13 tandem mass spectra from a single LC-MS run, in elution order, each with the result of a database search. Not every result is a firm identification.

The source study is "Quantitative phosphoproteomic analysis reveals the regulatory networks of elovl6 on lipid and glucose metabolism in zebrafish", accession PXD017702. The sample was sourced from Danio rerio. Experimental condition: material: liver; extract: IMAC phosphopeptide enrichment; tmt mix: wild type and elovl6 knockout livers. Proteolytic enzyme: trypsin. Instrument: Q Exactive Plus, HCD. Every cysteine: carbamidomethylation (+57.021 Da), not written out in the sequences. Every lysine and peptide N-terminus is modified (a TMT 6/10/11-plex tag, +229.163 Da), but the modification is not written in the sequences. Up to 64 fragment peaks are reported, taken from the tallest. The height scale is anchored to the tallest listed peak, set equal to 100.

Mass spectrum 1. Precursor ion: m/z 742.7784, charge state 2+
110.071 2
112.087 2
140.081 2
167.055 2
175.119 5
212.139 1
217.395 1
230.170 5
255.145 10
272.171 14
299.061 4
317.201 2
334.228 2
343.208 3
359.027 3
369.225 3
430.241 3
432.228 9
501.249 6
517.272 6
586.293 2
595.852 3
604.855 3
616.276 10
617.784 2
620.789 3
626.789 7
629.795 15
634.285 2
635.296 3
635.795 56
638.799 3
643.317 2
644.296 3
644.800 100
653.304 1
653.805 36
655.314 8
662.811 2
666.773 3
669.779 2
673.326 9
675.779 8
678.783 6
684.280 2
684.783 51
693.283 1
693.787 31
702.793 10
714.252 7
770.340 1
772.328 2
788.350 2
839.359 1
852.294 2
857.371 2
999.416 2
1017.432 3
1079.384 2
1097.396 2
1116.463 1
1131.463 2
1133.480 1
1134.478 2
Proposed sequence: SDS(ph)DSS(ph)SSAPR - 85% / SDS(ph)DS(ph)SSSAPR - 10%
The doubt is over which residue is modified.
Fragment assignments for the leading candidate: y1 175.12 | y2 272.17 | y3 343.21 | y4 430.24 | y5 517.27 | b1 317.20 | b2 432.23 | b4 714.25 | y2-NH3 255.15 | y6-H3PO4 586.29 | y7-H3PO4 673.33 | y8-H3PO4 788.35 | b3-H3PO4 501.25 | b4-H3PO4 616.28 | parent-H3PO4^2+ 693.79 | imm. R-NH3 112.09 | intact tag 230.17

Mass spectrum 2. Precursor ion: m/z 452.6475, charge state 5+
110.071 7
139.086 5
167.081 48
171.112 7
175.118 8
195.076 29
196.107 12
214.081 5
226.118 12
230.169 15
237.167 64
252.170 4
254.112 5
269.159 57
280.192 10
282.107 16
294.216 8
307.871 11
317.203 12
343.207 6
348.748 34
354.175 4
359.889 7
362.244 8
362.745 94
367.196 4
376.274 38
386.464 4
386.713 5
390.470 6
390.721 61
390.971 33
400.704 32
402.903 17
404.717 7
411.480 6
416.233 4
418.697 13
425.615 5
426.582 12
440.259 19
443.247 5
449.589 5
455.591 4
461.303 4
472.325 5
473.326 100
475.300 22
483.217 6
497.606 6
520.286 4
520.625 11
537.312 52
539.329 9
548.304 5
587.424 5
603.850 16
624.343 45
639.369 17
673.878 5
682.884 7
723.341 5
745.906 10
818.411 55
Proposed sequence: KHPQQEASGS(ph)PTPK - 60% / KHPQQEAS(ph)GSPTPK - 25% / KHPQQEASGSPT(ph)PK - 15%
The doubt is over which residue is modified.
Fragment assignments for the leading candidate: y1 376.27 | y2 473.33 | y2^2+ 237.17 | b1 587.42 | b1^2+ 294.22 | b2^2+ 362.75 | b4^2+ 475.30 | b4^3+ 317.20 | b5^2+ 539.33 | b5^3+ 359.89 | b6^2+ 603.85 | b6^3+ 402.90 | b7^2+ 639.37 | b7^3+ 426.58 | b8^2+ 682.88 | b8^3+ 455.59 | b8-H2O^2+ 673.88 | b10-H3PO4^2+ 745.91 | PQQ internal 354.18 | PQQE internal 483.22 | imm. H 110.07 | intact tag 230.17

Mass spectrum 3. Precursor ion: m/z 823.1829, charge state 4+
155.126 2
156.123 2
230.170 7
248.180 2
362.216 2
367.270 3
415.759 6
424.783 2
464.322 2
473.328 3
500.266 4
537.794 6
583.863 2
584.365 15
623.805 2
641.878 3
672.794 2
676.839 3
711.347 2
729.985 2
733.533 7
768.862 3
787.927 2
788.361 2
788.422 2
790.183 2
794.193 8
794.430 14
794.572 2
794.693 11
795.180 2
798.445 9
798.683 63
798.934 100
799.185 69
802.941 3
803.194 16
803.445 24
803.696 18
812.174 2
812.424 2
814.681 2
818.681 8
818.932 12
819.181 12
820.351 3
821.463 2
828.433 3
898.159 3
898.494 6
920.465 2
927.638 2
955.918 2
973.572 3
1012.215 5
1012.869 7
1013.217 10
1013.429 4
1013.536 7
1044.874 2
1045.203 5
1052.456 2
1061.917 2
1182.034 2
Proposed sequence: S(ph)NSTECLSRPTCESSKPKPK - 45% / SNS(ph)TECLSRPTCESSKPKPK - 35%
The doubt is over which residue is modified.
Fragment assignments for the leading candidate: y2 473.33 | y4 927.64 | y4^2+ 464.32 | y7^2+ 729.99 | y11^2+ 973.57 | y15^3+ 821.46 | y17^3+ 898.16 | b9^2+ 672.79 | b16^2+ 1182.03 | b16^3+ 788.36 | b3-H3PO4 500.27 | b9-H3PO4^2+ 623.81 | parent-H3PO4^4+ 798.68 | parent-H2O^4+ 818.68 | parent-NH3^4+ 818.93 | intact tag 230.17 | parent-H3PO4^4+ isotope 798.93 | parent-H3PO4^4+ 2nd isotope 799.19 | parent-NH3^4+ isotope 819.18 | y17^3+ isotope 898.49

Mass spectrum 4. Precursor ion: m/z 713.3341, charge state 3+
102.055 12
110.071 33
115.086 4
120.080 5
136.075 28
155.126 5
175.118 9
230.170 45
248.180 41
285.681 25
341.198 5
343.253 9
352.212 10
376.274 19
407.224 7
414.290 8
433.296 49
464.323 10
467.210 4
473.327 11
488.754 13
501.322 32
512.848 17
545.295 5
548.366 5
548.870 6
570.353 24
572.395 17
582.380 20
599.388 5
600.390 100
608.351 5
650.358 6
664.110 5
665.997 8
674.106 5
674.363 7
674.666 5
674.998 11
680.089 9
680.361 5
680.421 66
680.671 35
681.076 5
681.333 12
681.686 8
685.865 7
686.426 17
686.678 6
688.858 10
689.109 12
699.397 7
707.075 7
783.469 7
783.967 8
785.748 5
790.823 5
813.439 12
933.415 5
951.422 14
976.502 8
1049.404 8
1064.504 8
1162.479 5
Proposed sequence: GYTS(ph)DSEIYNEHGK - 50% / GYTSDS(ph)EIYNEHGK - 25% / GYT(ph)SDSEIYNEHGK - 25%
The doubt is over which residue is modified.
Fragment assignments for the leading candidate: y1 376.27 | y2 433.30 | y3 570.35 | y3^2+ 285.68 | y4 699.40 | y5 813.44 | y5^2+ 407.22 | y6 976.50 | y6^2+ 488.75 | y7^2+ 545.30 | b7 1049.40 | b8 1162.48 | y4-H2O^2+ 341.20 | b7-H3PO4 951.42 | b8-H3PO4 1064.50 | parent-H3PO4^3+ 680.67 | imm. E 102.06 | imm. H 110.07 | imm. Y 136.08 | intact tag 230.17

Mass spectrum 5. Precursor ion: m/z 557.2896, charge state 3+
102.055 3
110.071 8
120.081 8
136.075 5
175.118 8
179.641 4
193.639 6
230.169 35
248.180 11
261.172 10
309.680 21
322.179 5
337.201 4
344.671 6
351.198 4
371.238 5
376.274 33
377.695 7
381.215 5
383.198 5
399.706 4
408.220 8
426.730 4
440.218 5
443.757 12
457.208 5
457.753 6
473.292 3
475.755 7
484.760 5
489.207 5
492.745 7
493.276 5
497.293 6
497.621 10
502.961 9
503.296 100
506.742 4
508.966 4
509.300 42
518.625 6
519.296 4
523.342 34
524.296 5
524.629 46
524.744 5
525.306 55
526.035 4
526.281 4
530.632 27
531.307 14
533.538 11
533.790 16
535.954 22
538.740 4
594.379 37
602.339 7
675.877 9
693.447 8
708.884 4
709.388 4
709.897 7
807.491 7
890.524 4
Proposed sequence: RYS(ph)M(ox)NVAFK - 99%
Fragment assignments: y1 376.27 | y2 523.34 | y3 594.38 | y4 693.45 | y5 807.49 | b1^2+ 193.64 | b5^2+ 489.21 | b6^2+ 538.74 | y6-CH4SO 890.52 | b3-H3PO4^2+ 309.68 | b4-H3PO4^2+ 383.20 | b5-H3PO4^2+ 440.22 | parent-H3PO4^3+ 524.63 | parent-CH4SO^3+ 535.95 | imm. F 120.08 | imm. Y 136.08 | intact tag 230.17

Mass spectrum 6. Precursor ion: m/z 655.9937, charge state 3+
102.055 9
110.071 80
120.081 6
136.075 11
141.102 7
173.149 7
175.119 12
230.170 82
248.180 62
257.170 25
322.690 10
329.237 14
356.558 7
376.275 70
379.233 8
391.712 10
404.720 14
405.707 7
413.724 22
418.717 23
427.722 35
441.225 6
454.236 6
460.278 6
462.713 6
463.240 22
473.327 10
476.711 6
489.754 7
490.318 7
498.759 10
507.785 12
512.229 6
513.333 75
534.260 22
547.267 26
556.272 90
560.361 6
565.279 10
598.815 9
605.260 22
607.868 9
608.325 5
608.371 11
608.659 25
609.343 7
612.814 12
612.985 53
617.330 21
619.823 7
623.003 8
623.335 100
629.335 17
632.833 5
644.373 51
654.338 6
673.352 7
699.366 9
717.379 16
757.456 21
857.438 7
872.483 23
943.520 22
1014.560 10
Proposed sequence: VMTS(ph)SHAADIMHK - 65% / VMTSS(ph)HAADIMHK - 25%
The doubt is over which residue is modified.
Fragment assignments for the leading candidate: y1 376.28 | y2 513.33 | y2^2+ 257.17 | y3 644.37 | y3^2+ 322.69 | y4 757.46 | y4^2+ 379.23 | y5 872.48 | y6 943.52 | y7 1014.56 | y7^2+ 507.79 | y9^2+ 619.82 | b1 329.24 | b2 460.28 | b6^2+ 476.71 | b7^2+ 512.23 | b9^2+ 605.26 | y10-H3PO4^2+ 654.34 | b5-H3PO4 717.38 | b6-H3PO4^2+ 427.72 | b7-H3PO4^2+ 463.24 | b8-H3PO4^2+ 498.76 | b9-H3PO4^2+ 556.27 | b10-H3PO4^2+ 612.81 | parent-H3PO4^3+ 623.34 | imm. H 110.07 | intact tag 230.17

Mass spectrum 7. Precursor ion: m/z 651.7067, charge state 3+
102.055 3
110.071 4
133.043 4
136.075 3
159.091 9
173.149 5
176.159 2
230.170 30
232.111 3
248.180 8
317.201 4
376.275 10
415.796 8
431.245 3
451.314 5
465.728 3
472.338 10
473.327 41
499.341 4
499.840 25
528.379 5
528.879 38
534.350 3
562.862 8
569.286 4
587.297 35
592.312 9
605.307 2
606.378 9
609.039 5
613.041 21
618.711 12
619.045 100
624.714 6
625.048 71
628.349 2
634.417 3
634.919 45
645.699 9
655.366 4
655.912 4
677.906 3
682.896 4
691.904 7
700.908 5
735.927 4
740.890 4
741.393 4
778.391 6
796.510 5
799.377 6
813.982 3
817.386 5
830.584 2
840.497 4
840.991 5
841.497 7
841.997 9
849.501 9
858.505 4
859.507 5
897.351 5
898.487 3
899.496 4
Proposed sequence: SNSS(ph)PDILKPK - 90% / SNS(ph)SPDILKPK - 10%
The doubt is over which residue is modified.
Fragment assignments for the leading candidate: y1 376.28 | y2 473.33 | y3 830.58 | y3^2+ 415.80 | y4^2+ 472.34 | y5^2+ 528.88 | y7^2+ 634.92 | b1 317.20 | b2 431.25 | b6 897.35 | b9^2+ 740.89 | b4-H3PO4 587.30 | b6-H3PO4 799.38 | b9-H3PO4^2+ 691.90 | parent-H3PO4^3+ 619.05 | parent-H2O^3+ 645.70 | PDILK internal 796.51 | intact tag 230.17 | b9^2+ isotope 741.39

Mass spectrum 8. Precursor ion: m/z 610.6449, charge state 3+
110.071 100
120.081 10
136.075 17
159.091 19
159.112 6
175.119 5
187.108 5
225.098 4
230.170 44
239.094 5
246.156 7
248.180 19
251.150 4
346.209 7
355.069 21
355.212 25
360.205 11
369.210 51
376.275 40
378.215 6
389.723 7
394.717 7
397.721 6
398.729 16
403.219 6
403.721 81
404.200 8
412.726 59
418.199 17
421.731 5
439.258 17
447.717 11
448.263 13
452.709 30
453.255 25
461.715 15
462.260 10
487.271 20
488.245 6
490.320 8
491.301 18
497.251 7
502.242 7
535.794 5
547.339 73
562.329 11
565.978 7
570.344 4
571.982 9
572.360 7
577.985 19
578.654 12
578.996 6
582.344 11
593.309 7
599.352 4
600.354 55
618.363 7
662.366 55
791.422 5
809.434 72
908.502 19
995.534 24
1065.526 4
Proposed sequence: TSS(ph)LHSVFDGNK - 40% / T(ph)SSLHSVFDGNK - 30% / TS(ph)SLHSVFDGNK - 30%
The doubt is over which residue is modified.
Fragment assignments for the leading candidate: y1 376.28 | y2 490.32 | y3 547.34 | y4 662.37 | y5 809.43 | y6 908.50 | y7 995.53 | b5^2+ 418.20 | b6^2+ 461.72 | y5-H2O 791.42 | b3-H3PO4 487.27 | b4-H3PO4 600.35 | b5-H3PO4^2+ 369.21 | b6-H3PO4^2+ 412.73 | b6-H2O^2+ 452.71 | b7-H3PO4^2+ 462.26 | b7-H2O^2+ 502.24 | b8-H3PO4^2+ 535.79 | b9-H3PO4^2+ 593.31 | parent-H3PO4^3+ 577.99 | SV-CO internal 159.11 | SV internal 187.11 | HS internal 225.10 | LH internal 251.15 | imm. H 110.07 | imm. F 120.08 | intact tag 230.17

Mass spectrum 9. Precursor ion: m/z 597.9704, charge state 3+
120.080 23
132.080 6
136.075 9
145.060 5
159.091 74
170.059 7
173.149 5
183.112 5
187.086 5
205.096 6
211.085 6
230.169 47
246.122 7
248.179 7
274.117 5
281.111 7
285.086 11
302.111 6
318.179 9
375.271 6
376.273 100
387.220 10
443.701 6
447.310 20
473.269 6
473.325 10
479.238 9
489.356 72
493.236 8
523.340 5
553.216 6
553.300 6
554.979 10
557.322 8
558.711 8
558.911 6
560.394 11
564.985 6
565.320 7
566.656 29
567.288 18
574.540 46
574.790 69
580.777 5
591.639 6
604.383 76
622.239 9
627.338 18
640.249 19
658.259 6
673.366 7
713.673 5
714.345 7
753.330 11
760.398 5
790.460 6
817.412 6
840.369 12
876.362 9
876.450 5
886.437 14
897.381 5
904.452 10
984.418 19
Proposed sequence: SS(ph)SSLSGSWDIK - 50% / S(ph)SSSLSGSWDIK - 35% / SSS(ph)SLSGSWDIK - 10%
The doubt is over which residue is modified.
Fragment assignments for the leading candidate: y1 376.27 | y2 489.36 | y3 604.38 | y4 790.46 | b4 658.26 | y4-NH3^2+ 387.22 | b3-H2O 553.22 | b4-H2O 640.25 | b5-H3PO4 673.37 | b5-H2O 753.33 | b6-H3PO4 760.40 | b6-H2O 840.37 | b7-H3PO4 817.41 | b7-H2O 897.38 | b8-H3PO4 904.45 | b8-H2O 984.42 | SG internal 145.06 | SW-CO internal 246.12 | SW internal 274.12 | WD internal 302.11 | imm. W 159.09 | intact tag 230.17

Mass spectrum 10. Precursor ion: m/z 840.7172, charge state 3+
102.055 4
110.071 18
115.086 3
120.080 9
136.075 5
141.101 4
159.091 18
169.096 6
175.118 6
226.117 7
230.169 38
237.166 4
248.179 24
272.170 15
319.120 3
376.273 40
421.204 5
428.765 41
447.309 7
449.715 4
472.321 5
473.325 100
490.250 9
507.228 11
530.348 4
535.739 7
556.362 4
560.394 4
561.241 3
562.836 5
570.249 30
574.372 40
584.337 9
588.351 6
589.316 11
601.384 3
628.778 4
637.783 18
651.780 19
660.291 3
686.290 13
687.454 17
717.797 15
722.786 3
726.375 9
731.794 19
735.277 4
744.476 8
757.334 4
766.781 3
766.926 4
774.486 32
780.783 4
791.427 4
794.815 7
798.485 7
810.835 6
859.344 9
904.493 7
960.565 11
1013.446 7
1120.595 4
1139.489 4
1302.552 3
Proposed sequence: MEVHDGDGS(ph)YCWSITPK - 99%
Fragment assignments: y1 376.27 | y2 473.33 | y2^2+ 237.17 | y3 574.37 | y4 687.45 | y5 774.49 | y6 960.57 | y7 1120.60 | b2 490.25 | b3 589.32 | b4 726.38 | b5^2+ 421.20 | b6^2+ 449.72 | b7 1013.45 | b7^2+ 507.23 | b8^2+ 535.74 | b11^2+ 780.78 | y3-H2O 556.36 | b9-H3PO4 1139.49 | b9-H3PO4^2+ 570.25 | b10-H3PO4 1302.55 | b10-H3PO4^2+ 651.78 | b11-H3PO4^2+ 731.79 | imm. E 102.06 | imm. H 110.07 | imm. Y 136.08 | imm. W 159.09 | intact tag 230.17

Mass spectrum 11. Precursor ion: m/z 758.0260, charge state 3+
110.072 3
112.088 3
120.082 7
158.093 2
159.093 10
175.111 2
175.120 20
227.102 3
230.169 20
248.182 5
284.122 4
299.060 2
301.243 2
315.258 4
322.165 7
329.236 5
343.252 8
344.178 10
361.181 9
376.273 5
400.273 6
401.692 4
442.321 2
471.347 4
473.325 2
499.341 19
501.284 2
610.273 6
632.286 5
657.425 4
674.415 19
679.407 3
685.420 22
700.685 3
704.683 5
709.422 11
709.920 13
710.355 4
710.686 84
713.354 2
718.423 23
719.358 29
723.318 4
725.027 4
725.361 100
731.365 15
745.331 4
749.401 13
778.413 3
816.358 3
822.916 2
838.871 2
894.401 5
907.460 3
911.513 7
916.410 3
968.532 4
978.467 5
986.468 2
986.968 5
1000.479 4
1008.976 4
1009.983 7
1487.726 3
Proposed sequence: LGVWPEGFQEDRTS(ph)GER - 75% / LGVWPEGFQEDRT(ph)SGER - 25%
The doubt is over which residue is modified.
Fragment assignments for the leading candidate: y1 175.12 | y3 361.18 | b1 343.25 | b2 400.27 | b3 499.34 | b4 685.42 | b6 911.51 | b7 968.53 | b11 1487.73 | y1-NH3 158.09 | y6-H3PO4^2+ 344.18 | y7-H3PO4^2+ 401.69 | y11-H3PO4^2+ 632.29 | y13-H3PO4^2+ 745.33 | y16-H3PO4^2+ 916.41 | b14-H3PO4^2+ 907.46 | b16-H3PO4^2+ 1000.48 | a1 315.26 | a3 471.35 | a4 657.43 | parent-H3PO4^3+ 725.36 | PE internal 227.10 | PEG internal 284.12 | imm. F 120.08 | imm. W 159.09 | intact tag 230.17

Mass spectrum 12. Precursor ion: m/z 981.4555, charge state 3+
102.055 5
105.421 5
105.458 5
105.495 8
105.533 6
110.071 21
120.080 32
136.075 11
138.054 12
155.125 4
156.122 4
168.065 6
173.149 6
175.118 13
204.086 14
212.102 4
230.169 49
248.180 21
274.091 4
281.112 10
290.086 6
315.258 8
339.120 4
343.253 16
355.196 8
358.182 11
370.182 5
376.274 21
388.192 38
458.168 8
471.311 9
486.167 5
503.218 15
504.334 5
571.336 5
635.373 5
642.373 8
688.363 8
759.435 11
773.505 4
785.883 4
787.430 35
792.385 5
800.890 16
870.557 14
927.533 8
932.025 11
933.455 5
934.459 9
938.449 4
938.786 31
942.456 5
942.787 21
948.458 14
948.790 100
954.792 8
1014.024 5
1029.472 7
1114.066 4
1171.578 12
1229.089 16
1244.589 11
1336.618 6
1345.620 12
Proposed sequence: LQCGVPNMDYVYKAEDDGSS(ph)R - 70% / LQCGVPNMDYVYKAEDDGS(ph)SR - 25%
The doubt is over which residue is modified.
Fragment assignments for the leading candidate: y1 175.12 | y4 486.17 | b1 343.25 | b2 471.31 | b4 688.36 | b5 787.43 | b9 1244.59 | b13^2+ 1014.02 | b15^2+ 1114.07 | b16^2+ 1171.58 | b17^2+ 1229.09 | y4-H3PO4 388.19 | y5-H3PO4 503.22 | y12-H3PO4^2+ 800.89 | y16-H3PO4^2+ 1029.47 | a1 315.26 | a5 759.44 | parent-H3PO4^3+ 948.79 | PN internal 212.10 | PNMD internal 458.17 | imm. E 102.06 | imm. Y 136.08 | intact tag 230.17

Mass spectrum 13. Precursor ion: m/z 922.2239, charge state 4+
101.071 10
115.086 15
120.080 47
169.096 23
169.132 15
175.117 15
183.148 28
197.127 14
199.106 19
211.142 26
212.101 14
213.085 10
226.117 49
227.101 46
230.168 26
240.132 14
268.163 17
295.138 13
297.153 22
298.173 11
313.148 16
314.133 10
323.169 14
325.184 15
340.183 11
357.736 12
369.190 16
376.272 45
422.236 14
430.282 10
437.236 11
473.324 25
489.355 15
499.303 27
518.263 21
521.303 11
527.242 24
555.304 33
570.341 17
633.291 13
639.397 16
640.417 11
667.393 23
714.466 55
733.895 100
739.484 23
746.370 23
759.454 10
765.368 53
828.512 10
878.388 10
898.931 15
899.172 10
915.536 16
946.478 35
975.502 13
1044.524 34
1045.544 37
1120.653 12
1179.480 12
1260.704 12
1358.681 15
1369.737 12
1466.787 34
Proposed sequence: SIS(ph)PAPLSPQAPGSAVDFSTPPQVVSLLDNSAAR - 90%
Fragment assignments: y1 175.12 | y5 518.26 | y6 633.29 | y7 746.37 | y9 946.48 | y13 1369.74 | y14 1466.79 | y14^2+ 733.90 | b2 430.28 | b5 765.37 | b7 975.50 | b11 1358.68 | b3-H3PO4 499.30 | b5-H3PO4 667.39 | b8-H2O 1044.52 | b11-H3PO4 1260.70 | APG internal 226.12 | SPQ-H2O internal 295.14 | PQA internal 297.15 | PLS internal 298.17 | SPQ internal 313.15 | PPQ internal 323.17 | PQV internal 325.18 | PPQV internal 422.24 | PPQVV internal 521.30 | PGSAVD internal 527.24 | imm. Q 101.07 | imm. F 120.08 | intact tag 230.17